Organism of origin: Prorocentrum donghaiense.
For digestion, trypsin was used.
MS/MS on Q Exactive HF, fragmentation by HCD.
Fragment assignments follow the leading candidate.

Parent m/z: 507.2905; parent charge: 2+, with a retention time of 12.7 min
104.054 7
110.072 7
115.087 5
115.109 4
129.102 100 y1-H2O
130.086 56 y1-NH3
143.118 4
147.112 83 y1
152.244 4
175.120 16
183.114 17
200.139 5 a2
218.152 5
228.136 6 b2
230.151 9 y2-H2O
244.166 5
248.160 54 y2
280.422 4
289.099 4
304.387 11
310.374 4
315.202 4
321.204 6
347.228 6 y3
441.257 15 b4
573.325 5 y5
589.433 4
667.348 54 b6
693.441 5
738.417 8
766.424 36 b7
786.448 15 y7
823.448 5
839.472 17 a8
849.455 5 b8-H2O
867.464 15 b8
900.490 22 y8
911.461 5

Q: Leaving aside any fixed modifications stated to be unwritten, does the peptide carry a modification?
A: No, none.

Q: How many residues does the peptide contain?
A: The peptide has 9 residues.

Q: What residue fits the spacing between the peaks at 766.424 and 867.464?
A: With a residue mass of 101.048, threonine (T) matches the gap of 101.040.

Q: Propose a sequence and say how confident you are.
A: LNGRPEVTK (near certain, 99%)